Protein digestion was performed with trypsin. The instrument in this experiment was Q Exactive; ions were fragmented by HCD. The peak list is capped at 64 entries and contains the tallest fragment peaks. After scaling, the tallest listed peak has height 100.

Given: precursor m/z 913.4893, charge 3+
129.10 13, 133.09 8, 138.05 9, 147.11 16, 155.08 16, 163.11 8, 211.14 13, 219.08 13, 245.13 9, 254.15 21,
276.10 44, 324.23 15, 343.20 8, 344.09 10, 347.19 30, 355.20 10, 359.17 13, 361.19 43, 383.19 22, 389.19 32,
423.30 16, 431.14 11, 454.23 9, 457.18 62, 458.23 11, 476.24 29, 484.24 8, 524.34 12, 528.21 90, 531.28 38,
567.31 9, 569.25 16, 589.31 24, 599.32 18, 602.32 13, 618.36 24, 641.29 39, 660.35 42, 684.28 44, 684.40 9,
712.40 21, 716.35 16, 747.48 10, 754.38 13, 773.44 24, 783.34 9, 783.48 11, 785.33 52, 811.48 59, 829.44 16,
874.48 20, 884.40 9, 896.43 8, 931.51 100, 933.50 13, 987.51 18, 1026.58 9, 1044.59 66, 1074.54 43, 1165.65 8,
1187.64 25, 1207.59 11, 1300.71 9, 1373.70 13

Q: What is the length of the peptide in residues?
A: 27 amino acid residues.

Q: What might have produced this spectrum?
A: AM(+15.99)GLPLLVTPGVEADDVIGTLALEAEK
Conf.: 99%
Also possible: none found

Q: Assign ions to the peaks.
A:
y9 931.51
y10 1044.59
b8 811.48
b3 276.10
a4 361.19
y6 660.35
b4 389.19
y3 347.19
y4 476.24
y7 773.44
y5 589.31
int. PGVE 383.19
int. PGV 254.15
b7 712.40
y8 874.48
b6 599.32
int. PGVEAD 569.25
int. PLLV 423.30
b2-CH4SO 155.08
y1 147.11
int. LPL 324.23
b2 219.08
y13 1373.70
y1-H2O 129.10
int. PLLVT 524.34
y4-H2O 458.23
int. EADD 431.14
a8 783.48
int. VTPG 355.20
b8-CH4SO 747.48
int. PGVEA 454.23
y10-H2O 1026.58
int. GTLA 343.20
b12 1165.65

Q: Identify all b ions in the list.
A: b2, b3, b4, b6, b7, b8 and b12.

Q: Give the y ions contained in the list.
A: y1, y3, y4, y5, y6, y7, y8, y9, y10 and y13.

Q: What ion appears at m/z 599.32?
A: The signal at m/z 599.32 corresponds to b6, namely the first 6 residues (AMGLPL), charge 1+.

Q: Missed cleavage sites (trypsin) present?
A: It has none.